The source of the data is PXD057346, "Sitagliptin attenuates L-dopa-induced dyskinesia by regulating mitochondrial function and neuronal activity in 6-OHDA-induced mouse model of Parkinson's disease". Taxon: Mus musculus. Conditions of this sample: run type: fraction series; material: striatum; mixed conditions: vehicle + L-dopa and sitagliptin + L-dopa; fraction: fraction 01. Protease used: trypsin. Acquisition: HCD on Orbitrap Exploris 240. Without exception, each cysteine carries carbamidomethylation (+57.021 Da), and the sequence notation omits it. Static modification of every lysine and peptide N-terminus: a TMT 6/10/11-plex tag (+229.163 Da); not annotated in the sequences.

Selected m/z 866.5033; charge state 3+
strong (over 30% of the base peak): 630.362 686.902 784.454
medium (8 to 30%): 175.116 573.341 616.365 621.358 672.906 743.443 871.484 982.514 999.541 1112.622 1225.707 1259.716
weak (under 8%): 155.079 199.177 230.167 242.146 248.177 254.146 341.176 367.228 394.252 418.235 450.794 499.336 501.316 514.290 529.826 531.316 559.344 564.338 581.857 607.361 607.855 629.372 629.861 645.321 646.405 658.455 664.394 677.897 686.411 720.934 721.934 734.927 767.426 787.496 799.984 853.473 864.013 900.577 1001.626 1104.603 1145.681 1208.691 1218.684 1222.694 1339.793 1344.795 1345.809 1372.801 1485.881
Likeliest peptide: AKELTGSNLLLQSPGVLTAAR (confidence 0.99)
Modified residues: only the fixed ones
Calculated monoisotopic mass: 2596.5318 Da
Precursor error: -16.8 ppm
Share of listed intensity explained: 81%
Backbone bonds with an ion: 15 of 20
Protein: Protein EVI2A (Evi2a, P20934)
Position in protein: 191-211
Observed mass: 2596.488 Da
Peak annotations: 155.079 is int PG, 175.116 is y1, 230.167 is tag ion, 242.146 is int LQ, 254.146 is int PGV, 341.176 is int SPGV, 367.228 is int PGVL, 394.252 is b3++, 418.235 is y4, 450.794 is b4++, 501.316 is b5++, 514.290 is y5-NH3, 529.826 is b6++, 531.316 is y5, 564.338 is b7-H2O++, 573.341 is b7++, 621.358 is b8-H2O++, 630.362 is b8++, 658.455 is b2, 677.897 is b9-H2O++, 686.902 is b9++, 734.927 is b10-NH3++, 743.443 is b10++, 767.426 is y8-NH3, 784.454 is y8, 787.496 is b3, 799.984 is b11++, 853.473 is y9-H2O, 864.013 is b12++, 871.484 is y9, 900.577 is b4, 982.514 is y10-NH3, 999.541 is y10, 1001.626 is b5, 1112.622 is y11, 1145.681 is b7, 1208.691 is y12-NH3, 1225.707 is y12, 1259.716 is b8, 1372.801 is b9, 1485.881 is b10